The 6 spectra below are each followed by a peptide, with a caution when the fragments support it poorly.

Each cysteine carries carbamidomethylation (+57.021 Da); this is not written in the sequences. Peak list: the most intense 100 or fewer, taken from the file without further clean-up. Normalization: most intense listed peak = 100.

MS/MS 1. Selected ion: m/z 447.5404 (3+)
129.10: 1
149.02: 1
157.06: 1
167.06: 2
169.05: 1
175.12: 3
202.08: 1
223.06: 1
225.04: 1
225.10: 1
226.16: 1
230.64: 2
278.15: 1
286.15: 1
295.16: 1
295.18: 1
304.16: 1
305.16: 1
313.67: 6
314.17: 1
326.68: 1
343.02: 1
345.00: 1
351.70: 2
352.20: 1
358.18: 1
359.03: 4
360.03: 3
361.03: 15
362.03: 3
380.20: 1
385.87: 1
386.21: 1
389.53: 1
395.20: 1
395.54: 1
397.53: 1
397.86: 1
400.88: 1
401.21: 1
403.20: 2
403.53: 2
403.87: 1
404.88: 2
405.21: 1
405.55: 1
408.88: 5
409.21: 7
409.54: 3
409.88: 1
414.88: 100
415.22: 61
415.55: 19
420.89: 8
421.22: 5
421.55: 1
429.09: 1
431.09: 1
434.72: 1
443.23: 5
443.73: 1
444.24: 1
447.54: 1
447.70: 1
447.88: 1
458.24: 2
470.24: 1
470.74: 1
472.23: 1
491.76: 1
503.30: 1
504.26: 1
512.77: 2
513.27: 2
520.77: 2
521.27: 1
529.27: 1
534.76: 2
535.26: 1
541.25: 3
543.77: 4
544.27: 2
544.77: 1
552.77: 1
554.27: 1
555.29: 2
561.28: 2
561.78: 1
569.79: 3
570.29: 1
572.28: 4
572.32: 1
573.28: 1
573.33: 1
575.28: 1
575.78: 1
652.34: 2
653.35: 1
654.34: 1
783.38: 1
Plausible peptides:
* SNRNS[Phospho]IERER (95%)
Calculated mass: 1339.5994 Da | Residues whose order the peaks leave open: S1-N2
Annotated peaks: y1 at 175.12; b2 at 202.08; y3 2+ at 230.64; y2-H2O at 286.15; y4 2+ at 295.16; y2 at 304.16; y5 2+ at 351.70; y5 2+ isotope at 352.20; b3 at 358.18; y6-H3PO4 2+ at 386.21; parent-H3PO4 3+ at 414.88; parent-H3PO4 3+ isotope at 415.22; parent-H3PO4 3+ 2nd isotope at 415.55; y3-NH3 at 443.23; a4 at 444.24; parent 3+ at 447.54; parent 3+ isotope at 447.88; b8-H3PO4 2+ at 470.24; b8-H3PO4 2+ isotope at 470.74; b4 at 472.23; b9-H3PO4 2+ at 534.76; b9-H3PO4 2+ isotope at 535.26; b5-H3PO4 at 541.25; y4-NH3 at 572.28; y4-NH3 isotope at 573.28; b6-H3PO4 at 654.34; b7-H3PO4 at 783.38

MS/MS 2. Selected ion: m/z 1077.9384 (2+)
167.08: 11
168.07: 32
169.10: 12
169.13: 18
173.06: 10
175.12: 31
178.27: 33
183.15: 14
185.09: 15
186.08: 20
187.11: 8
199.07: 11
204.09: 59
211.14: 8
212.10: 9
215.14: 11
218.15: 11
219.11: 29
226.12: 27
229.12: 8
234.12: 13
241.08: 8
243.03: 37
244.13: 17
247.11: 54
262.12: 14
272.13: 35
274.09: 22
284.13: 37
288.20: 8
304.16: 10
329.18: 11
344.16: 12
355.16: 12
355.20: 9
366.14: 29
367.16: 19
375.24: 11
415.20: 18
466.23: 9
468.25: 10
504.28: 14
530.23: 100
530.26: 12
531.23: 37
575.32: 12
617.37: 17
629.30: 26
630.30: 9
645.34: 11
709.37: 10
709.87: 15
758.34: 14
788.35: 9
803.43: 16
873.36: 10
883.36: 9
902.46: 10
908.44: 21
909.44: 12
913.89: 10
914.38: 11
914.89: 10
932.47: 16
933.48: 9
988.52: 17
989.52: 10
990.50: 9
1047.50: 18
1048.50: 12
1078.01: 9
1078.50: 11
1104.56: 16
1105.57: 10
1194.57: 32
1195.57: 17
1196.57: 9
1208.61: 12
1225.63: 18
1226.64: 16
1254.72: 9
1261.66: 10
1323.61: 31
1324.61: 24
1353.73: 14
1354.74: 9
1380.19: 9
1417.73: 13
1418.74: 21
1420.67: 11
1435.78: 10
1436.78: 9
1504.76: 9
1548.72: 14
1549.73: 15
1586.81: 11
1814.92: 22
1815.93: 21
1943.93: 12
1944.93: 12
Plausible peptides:
* NFSCGS[Phospho]VEFDEADLESLR (80%)
* NFS[Phospho]CGSVEFDEADLESLR (15%)
Annotated peaks under the best match: y1 at 175.12; a2 at 234.12; b2 at 262.12; y2 at 288.20; y3 at 375.24; y4 at 504.28; y5 at 617.37; y7 at 803.43; y8 at 932.47; y8 isotope at 933.48; y9 at 1047.50; y9 isotope at 1048.50; y10 at 1194.57; y10 isotope at 1195.57; y10 2nd isotope at 1196.57; y11 at 1323.61; y11 isotope at 1324.61; y14-H3PO4 at 1548.72; y14-H3PO4 isotope at 1549.73

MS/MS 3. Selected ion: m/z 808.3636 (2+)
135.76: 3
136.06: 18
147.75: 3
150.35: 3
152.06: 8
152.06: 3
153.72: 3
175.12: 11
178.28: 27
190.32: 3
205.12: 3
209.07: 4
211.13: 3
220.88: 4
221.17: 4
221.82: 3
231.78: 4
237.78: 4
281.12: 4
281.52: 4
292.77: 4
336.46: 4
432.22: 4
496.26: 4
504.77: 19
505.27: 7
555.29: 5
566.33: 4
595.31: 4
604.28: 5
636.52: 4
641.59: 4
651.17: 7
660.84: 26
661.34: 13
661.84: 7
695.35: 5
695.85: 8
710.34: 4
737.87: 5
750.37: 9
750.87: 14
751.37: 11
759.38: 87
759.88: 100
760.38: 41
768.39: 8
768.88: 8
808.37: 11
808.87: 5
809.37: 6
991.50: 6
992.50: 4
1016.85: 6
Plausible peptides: none found

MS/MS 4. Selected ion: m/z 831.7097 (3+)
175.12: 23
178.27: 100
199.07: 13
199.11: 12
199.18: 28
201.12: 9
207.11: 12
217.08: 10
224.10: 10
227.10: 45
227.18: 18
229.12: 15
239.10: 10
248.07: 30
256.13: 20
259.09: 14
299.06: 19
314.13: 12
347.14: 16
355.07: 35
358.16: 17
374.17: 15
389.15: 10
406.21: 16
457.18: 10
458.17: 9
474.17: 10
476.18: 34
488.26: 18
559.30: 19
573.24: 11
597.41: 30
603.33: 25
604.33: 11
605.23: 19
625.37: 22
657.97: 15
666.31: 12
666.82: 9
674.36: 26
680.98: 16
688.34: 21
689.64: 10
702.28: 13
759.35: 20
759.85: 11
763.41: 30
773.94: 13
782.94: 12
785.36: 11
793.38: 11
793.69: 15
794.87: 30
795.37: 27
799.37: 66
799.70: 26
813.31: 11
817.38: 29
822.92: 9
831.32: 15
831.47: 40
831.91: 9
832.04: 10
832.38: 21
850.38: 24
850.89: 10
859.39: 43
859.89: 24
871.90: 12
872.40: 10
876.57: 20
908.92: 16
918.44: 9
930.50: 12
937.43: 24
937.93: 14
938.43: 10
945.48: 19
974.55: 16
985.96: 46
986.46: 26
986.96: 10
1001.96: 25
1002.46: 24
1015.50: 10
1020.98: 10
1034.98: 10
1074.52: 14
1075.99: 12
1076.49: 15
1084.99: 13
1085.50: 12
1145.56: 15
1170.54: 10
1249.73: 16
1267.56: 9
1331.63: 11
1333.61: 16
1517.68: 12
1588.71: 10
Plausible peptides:
* LLES[Phospho]PGVEAGEGEAEKEEAGAQGR (99%)
Calculated mass: 2492.1068 Da | Residues whose order the peaks leave open: E3-S4, G10-E11, G12-E13, G20-G23
Annotated peaks: y1 at 175.12; a2 at 199.18; b2 at 227.18; y5 at 488.26; y6 at 559.30; y13 2+ at 666.31; y13 2+ isotope at 666.82; y7 at 688.34; y15 2+ at 759.35; y15 2+ isotope at 759.85; y16 2+ at 794.87; y16 2+ isotope at 795.37; y8-H2O at 799.37; y8 at 817.38; y17-H2O 2+ at 850.38; y17-H2O 2+ isotope at 850.89; y17 2+ at 859.39; y17 2+ isotope at 859.89; y18 2+ at 908.92; y19 2+ at 937.43; y19 2+ isotope at 937.93; y19 2+ 2nd isotope at 938.43; y9 at 945.48; y20 2+ at 985.96; y20 2+ isotope at 986.46; y20 2+ 2nd isotope at 986.96; y10 at 1074.52; y22-H3PO4 2+ at 1084.99; y22-H3PO4 2+ isotope at 1085.50; y11 at 1145.56; y13 at 1331.63; y15 at 1517.68

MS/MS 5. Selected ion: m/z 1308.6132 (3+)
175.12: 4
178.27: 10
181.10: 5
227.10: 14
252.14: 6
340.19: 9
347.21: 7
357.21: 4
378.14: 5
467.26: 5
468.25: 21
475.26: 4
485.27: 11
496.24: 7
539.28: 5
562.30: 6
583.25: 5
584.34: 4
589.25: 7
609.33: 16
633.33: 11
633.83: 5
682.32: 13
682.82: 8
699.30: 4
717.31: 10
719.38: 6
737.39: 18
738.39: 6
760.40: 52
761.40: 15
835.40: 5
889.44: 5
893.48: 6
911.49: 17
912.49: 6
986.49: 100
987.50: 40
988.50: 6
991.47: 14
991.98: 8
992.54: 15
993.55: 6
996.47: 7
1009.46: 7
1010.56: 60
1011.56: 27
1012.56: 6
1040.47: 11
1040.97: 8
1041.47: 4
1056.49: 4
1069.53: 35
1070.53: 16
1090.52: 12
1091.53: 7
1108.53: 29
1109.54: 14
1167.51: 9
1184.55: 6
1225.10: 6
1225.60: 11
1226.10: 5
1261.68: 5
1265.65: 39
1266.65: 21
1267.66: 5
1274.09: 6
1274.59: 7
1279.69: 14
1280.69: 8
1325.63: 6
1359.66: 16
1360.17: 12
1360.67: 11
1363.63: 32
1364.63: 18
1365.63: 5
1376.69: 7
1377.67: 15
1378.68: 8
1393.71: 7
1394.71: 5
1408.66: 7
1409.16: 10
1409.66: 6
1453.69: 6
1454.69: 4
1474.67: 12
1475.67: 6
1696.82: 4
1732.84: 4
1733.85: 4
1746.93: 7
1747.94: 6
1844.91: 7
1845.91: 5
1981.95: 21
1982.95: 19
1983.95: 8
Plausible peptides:
* SSVKT[Phospho]PETVVPTAPELQPSTSTDQPVT[Phospho]PEPTSQATR (45%)
* SS[Phospho]VKTPETVVPTAPELQPSTSTDQPVT[Phospho]PEPTSQATR (30%)
* S[Phospho]SVKTPETVVPTAPELQPSTSTDQPVT[Phospho]PEPTSQATR (25%)
Annotated peaks under the best match: y1 at 175.12; int(PE) at 227.10; int(PEL) at 340.19; y3 at 347.21; int(PVT[Phospho]) at 378.14; int(PELQ) at 468.25; y4 at 475.26; b5-H3PO4 at 485.27; int(PTAPE) at 496.24; y5 at 562.30; b5 at 583.25; int(PSTSTD) at 589.25; int(PTAPEL) at 609.33; y12-H3PO4 2+ at 633.33; y12-H3PO4 2+ isotope at 633.83; y12 2+ at 682.32; y12 2+ isotope at 682.82; y7 at 760.40; y7 isotope at 761.40; y8 at 889.44; b9-H3PO4 at 911.49; b9-H3PO4 isotope at 912.49; y9 at 986.49; y9 isotope at 987.50; y9 2nd isotope at 988.50; b9 at 1009.46; b10-H3PO4 at 1010.56; b10-H3PO4 isotope at 1011.56; b10-H3PO4 2nd isotope at 1012.56; y19 2+ at 1040.47; y19 2+ isotope at 1040.97; y19 2+ 2nd isotope at 1041.47; y10-H3PO4 at 1069.53; y10-H3PO4 isotope at 1070.53; b10-H2O at 1090.52; b10-H2O isotope at 1091.53; b10 at 1108.53; b10 isotope at 1109.54; y10 at 1167.51; y23-H3PO4 2+ at 1225.10; y23-H3PO4 2+ isotope at 1225.60; y23-H3PO4 2+ 2nd isotope at 1226.10; y12-H3PO4 at 1265.65; y12-H3PO4 isotope at 1266.65; y12-H3PO4 2nd isotope at 1267.66; y23 2+ at 1274.09; y23 2+ isotope at 1274.59; b13-H3PO4 at 1279.69; b13-H3PO4 isotope at 1280.69; b13-H2O at 1359.66; b13-H2O isotope at 1360.67; y12 at 1363.63; y12 isotope at 1364.63; y12 2nd isotope at 1365.63; b13 at 1377.67; b13 isotope at 1378.68; y13-H3PO4 at 1393.71; y13-H3PO4 isotope at 1394.71; y26 2+ at 1408.66; y26 2+ isotope at 1409.16; y26 2+ 2nd isotope at 1409.66; y16-H3PO4 at 1696.82; b17-H3PO4 at 1746.93; b17-H3PO4 isotope at 1747.94; b17 at 1844.91; b17 isotope at 1845.91; y19-H3PO4 at 1981.95; y19-H3PO4 isotope at 1982.95; y19-H3PO4 2nd isotope at 1983.95

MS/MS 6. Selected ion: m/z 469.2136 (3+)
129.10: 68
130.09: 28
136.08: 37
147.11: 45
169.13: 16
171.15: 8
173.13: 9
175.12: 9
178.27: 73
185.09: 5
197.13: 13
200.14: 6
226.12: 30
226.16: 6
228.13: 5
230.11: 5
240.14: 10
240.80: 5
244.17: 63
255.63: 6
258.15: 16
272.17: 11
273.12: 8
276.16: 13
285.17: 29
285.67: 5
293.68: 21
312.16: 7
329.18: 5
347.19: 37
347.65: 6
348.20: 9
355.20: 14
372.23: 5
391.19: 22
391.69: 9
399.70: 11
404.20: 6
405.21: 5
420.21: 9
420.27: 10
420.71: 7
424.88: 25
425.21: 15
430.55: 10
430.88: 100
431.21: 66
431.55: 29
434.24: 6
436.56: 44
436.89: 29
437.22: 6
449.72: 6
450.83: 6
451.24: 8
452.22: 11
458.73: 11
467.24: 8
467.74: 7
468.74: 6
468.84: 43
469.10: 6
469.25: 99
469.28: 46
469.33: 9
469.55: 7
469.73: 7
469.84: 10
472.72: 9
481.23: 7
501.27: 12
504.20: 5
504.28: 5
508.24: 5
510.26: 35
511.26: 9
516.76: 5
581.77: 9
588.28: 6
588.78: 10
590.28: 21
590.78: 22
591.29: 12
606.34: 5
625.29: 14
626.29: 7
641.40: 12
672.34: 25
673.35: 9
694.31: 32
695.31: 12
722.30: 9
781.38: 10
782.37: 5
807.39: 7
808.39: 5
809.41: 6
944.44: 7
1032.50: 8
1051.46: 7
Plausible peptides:
* KKDELS[Phospho]DYAEK (99%)
Calculated mass: 1404.6174 Da | Residues whose order the peaks leave open: L5-S6
Annotated peaks: b2 2+ at 129.10; y1-NH3 at 130.09; Imm-Y at 136.08; y1 at 147.11; y4 2+ at 255.63; y2-H2O at 258.15; y2 at 276.16; y3-H2O at 329.18; y3 at 347.19; y6-H3PO4 2+ at 347.65; y3 isotope at 348.20; b3-NH3 at 355.20; b3 at 372.23; b7-H3PO4 2+ at 399.70; y7-H3PO4 2+ at 404.20; parent-H3PO4 3+ at 436.56; parent-H3PO4 3+ isotope at 436.89; parent-H3PO4 3+ 2nd isotope at 437.22; b8-H3PO4 2+ at 481.23; b4 at 501.27; y4 at 510.26; y4 isotope at 511.26; b9-H3PO4 2+ at 516.76; y10-H3PO4 2+ at 590.28; y10-H3PO4 2+ isotope at 590.78; y10-H3PO4 2+ 2nd isotope at 591.29; y5 at 625.29; y5 isotope at 626.29; y6-H3PO4 at 694.31; y6-H3PO4 isotope at 695.31; y7-H3PO4 at 807.39; y7-H3PO4 isotope at 808.39; b9-H3PO4 at 1032.50; y9-H3PO4 at 1051.46

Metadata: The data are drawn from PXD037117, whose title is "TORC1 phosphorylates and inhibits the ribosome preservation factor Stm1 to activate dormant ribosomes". The study's record names Saccharomyces cerevisiae and Homo sapiens. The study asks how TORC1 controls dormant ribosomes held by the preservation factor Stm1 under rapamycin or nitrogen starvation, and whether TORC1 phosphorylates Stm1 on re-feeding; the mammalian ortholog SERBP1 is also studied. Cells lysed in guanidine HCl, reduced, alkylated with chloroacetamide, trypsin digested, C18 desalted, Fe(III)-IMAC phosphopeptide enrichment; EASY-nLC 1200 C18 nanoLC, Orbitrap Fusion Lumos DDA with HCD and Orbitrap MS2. Spectra were acquired on Orbitrap Fusion Lumos.